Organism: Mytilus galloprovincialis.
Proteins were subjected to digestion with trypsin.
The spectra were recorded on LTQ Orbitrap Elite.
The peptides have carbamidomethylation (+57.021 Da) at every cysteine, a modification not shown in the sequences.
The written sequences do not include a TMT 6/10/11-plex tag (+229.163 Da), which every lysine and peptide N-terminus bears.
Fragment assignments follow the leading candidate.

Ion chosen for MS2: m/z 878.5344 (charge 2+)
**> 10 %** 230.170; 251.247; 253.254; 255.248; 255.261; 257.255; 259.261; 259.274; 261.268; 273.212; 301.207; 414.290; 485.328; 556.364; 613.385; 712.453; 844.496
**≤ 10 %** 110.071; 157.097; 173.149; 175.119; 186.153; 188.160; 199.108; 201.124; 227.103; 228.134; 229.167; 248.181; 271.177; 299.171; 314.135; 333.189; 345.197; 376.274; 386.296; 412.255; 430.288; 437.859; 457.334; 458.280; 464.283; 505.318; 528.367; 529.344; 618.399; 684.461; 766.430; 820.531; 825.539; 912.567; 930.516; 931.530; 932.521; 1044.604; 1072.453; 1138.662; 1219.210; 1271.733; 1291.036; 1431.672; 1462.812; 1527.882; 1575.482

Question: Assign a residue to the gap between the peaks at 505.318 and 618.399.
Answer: The two peaks differ by 113.081; this matches leucine or isoleucine (L/I), residue mass 113.084.

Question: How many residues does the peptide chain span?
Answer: 13 residues long.

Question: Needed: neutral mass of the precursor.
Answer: 1755.054 Da, found by subtracting 1.00728 from the m/z and multiplying the difference by 2.

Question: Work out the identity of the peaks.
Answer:
ion	m/z
cleaved tag	230.170
b(5)	613.385
b(1)	301.207
b(6)	712.453
y(5)	844.496
b(3)	485.328
b(2)	414.290
b(4)	556.364
a(1)	273.212
y(6)	931.530
y(1)	376.274
b(7)	825.539
y(2)	505.318
a(2)	386.296
a(6)	684.461
y(3)	618.399
y(7)	1044.604
b(8)	912.567
a(3)	457.334
internal-SPE	314.135
y(10)	1271.733
a(4)	528.367
b(10)	1138.662
internal-AAGV	299.171
internal-AGV	228.134

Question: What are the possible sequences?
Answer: ALAAGVISPELEK (confidence 99%)

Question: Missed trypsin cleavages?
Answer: It has none.

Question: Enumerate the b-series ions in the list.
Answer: b1, b2, b3, b4, b5, b6, b7, b8 and b10.

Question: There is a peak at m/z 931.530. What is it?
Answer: The signal at m/z 931.530 corresponds to y(6), namely the last 6 residues (SPELEK), charge 1+.